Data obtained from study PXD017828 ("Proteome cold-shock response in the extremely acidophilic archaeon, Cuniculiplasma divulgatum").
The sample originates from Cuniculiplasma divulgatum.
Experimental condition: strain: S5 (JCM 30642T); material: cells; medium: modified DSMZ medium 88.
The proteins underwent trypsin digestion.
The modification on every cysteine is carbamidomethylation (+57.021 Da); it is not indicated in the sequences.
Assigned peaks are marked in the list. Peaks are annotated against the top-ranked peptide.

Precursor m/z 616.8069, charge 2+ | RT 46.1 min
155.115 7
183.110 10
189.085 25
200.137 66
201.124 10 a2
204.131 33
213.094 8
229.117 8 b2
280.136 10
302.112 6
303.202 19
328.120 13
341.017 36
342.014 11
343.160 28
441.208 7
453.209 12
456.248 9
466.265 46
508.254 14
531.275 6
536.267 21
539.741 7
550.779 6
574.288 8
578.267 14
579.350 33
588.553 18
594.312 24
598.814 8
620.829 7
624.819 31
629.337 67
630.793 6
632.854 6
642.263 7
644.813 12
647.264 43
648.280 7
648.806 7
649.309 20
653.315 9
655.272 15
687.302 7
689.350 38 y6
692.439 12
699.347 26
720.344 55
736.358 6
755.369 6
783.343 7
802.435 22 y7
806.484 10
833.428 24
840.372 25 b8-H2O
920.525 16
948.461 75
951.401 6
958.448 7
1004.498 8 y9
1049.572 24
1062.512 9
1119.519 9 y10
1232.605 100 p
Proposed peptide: LDDSIAQDDLK
How sure: 90%
Formula: C51H85N13O22
Calculated mass: 1231.5932 Da
Precursor mass error: +4.9 ppm
Backbone bonds with an ion: 4 of 10
Precursor neutral mass: 1231.599 Da
Order taken from the database: D3-S4, A6-K11